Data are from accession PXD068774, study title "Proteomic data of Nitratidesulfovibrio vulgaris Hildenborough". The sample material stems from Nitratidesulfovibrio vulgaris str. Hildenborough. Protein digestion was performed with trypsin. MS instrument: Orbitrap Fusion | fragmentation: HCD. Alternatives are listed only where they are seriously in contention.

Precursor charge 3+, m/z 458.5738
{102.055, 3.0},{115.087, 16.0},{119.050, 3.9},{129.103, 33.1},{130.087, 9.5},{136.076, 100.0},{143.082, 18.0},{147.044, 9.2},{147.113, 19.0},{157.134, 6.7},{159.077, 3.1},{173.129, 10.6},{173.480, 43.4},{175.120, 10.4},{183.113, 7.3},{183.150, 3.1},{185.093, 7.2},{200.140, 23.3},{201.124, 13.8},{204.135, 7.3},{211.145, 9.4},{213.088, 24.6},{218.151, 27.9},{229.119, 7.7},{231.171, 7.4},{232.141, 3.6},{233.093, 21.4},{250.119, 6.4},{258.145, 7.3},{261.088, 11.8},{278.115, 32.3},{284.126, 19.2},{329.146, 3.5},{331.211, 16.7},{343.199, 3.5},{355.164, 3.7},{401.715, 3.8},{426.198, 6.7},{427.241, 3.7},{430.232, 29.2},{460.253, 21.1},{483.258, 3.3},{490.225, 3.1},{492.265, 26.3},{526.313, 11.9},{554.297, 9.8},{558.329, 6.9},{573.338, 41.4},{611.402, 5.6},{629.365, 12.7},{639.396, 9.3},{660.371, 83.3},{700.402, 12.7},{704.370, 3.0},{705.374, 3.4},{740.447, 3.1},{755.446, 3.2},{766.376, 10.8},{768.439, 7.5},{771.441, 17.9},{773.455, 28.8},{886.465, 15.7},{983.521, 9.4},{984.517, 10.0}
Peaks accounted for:
| m/z | ion |
|---|---|
| 147.113 | y1 +K |
| 218.151 | y2 +A |
| 430.232 | y4 +PD |
| 558.329 | y5 +K |
| 629.365 | y6 +A |
| 700.402 | y7 +A |
| 771.441 | y8 +A |
| 886.465 | y9 +D |
| 983.521 | y10 +P |
| 492.265 | y10(2+) |
| 278.115 | b2 +YN |
| 129.103 | y1-18 |
| 130.087 | y1-17 |
| 200.140 | y2-18 |
| 201.124 | y2-17 |
| 483.258 | y10-18(2+) |
| 261.088 | b2-17 |
| 250.119 | a2 |
| 284.126 | internal PDA |
| 329.146 | internal DAAA |
| 355.164 | internal PDAA |
| 426.198 | internal PDAAA |
| 554.297 | internal PDAAAK |
| 136.076 | imm. Y |
| 984.517 | y10+i |
Best hit: YNLPDAAAKPDAK (very strong, 99%)
Modifications: none
Chemical formula: C61H96N16O20
Mass error: +0.6 ppm
Share of listed intensity explained: 48%
Backbone bonds with an ion: 10 of 12
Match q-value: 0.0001
Taxon: Nitratidesulfovibrio vulgaris
Measured neutral mass: 1372.700 Da
Order taken from the database: Y1-N2, P10-D11
Likely interfering peptide: AALSLEVGR [z=2] - b2 143.082, y1 175.120, y2 232.141, y3 331.211, b4 343.199, y4 460.253, y5 573.338, y6 660.371, y7 773.455